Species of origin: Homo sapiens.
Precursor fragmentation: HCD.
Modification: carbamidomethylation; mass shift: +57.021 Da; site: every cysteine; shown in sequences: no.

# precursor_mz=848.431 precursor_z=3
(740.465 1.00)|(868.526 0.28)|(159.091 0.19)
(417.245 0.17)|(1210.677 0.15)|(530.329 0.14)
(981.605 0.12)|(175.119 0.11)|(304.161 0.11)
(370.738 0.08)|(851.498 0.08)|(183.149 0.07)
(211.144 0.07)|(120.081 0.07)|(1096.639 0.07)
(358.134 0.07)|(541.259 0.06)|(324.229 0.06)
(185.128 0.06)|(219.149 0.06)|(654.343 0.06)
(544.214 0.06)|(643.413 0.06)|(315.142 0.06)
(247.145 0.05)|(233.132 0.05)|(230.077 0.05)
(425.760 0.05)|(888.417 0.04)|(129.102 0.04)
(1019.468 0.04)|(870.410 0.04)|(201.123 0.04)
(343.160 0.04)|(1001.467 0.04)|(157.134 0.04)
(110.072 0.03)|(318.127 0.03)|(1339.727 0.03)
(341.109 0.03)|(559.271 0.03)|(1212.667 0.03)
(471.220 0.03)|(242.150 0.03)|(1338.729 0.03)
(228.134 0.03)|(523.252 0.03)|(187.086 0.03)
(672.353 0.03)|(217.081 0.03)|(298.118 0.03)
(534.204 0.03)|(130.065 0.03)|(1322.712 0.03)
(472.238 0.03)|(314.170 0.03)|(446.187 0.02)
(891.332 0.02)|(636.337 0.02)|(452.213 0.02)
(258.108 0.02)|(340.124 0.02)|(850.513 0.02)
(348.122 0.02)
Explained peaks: 175.119 -> y1, 304.161 -> y2, 417.245 -> y3, 530.329 -> y4, 643.413 -> y5, 740.465 -> y6, 370.738 -> y6(2+), 868.526 -> y7, 981.605 -> y8, 1096.639 -> y9, 1210.677 -> y10, 1338.729 -> y11, 185.128 -> b2, 314.170 -> b3, 472.238 -> b5, 559.271 -> b6, 672.353 -> b7, 1019.468 -> b10, 850.513 -> y7-H2O, 851.498 -> y7-NH3, 425.760 -> y7-H2O(2+), 541.259 -> b6-H2O, 654.343 -> b7-H2O, 870.410 -> b9-H2O, 1001.467 -> b10-H2O, 157.134 -> a2, 183.149 -> PL-CO internal, 201.123 -> SI internal, 211.144 -> PL internal, 217.081 -> SE internal, 230.077 -> ND internal, 242.150 -> LQ internal, 258.108 -> AEG internal, 315.142 -> WQ internal, 318.127 -> MW internal, 324.229 -> PLL internal, 343.160 -> NDL internal, 348.122 -> SEM internal, 358.134 -> QND internal, 446.187 -> MWQ internal, 471.220 -> QNDL internal, 534.204 -> SEMW internal, 544.214 -> WQND internal, 159.091 -> imm(W), 1339.727 -> y11 iso1
Candidate sequences:
1) IAEGTSISEMWQNDLQPLLIER: 0.99
Monoisotopic mass: 2542.2737 Da | Bonds covered: 17 of 21 | Protein match: Glutaminyl-peptide cyclotransferase (QPCT, Q16769) | Taxon: Homo sapiens | Neutral mass: 2542.271 Da | Order taken from the database: I1-A2, G4-T5, S8-M10